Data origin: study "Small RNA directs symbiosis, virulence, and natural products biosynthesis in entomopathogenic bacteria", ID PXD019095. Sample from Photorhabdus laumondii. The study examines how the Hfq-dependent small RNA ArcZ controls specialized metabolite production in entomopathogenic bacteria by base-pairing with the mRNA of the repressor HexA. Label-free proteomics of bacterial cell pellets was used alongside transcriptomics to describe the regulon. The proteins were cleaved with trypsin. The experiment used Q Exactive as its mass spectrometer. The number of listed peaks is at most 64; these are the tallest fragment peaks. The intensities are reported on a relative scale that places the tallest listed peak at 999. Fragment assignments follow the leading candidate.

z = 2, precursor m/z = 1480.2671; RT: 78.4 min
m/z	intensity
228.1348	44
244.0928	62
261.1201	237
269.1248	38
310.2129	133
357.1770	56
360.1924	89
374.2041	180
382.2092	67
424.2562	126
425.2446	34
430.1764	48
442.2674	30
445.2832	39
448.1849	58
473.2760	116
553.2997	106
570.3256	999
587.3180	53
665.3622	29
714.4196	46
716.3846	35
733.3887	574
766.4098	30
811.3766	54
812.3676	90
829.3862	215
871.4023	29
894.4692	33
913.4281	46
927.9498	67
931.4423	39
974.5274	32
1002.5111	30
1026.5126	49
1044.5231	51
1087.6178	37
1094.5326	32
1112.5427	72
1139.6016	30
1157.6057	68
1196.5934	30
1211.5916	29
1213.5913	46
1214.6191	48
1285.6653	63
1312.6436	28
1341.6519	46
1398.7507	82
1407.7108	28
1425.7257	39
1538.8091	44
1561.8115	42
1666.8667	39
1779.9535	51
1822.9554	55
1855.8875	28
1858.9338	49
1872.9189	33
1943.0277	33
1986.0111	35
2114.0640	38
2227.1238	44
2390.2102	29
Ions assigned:
- 228.13: int NL
- 244.09: y2-NH3
- 261.12: y2
- 269.12: int PGN
- 310.21: int PVI
- 357.18: y3-NH3
- 360.19: int YPV
- 374.20: y3
- 382.21: int PGNL
- 424.26: int PVIN
- 430.18: b5-H2O
- 448.18: b5
- 473.28: y4
- 553.30: y5-NH3
- 570.33: y5
- 733.39: y6
- 811.38: b9-H2O
- 812.37: b9-NH3
- 829.39: b9
- 974.53: y9
- 1087.62: y10
- 1094.53: b12-H2O
- 1112.54: b12
- 1196.59: b13-NH3
- 1213.59: b13
- 1341.65: b15
- 1855.89: b20-NH3
- 1872.92: b20
- 1986.01: b21
- 2114.06: b23
- 2227.12: b24
- 2390.21: b25
Candidate: TMSGAPGNLPSVTGASTETILGAIYPVINQ
Conf.: highly likely
PTMs: none
Elemental formula: C129H211N33O44S
Theoretical neutral mass: 2958.5008 Da
Error: +6.4 ppm
Share of listed intensity explained: 74%
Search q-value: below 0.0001
From protein: Anhydro-N-acetylmuramic acid kinase (anmK, Q7N3W4)
Location: 343-372
Precursor neutral mass: 2958.520 Da
Stretches of unproven order: T1-A5, P6-L9, P10-V12, G14-A15, S16-I20, G22-A23, N29-Q30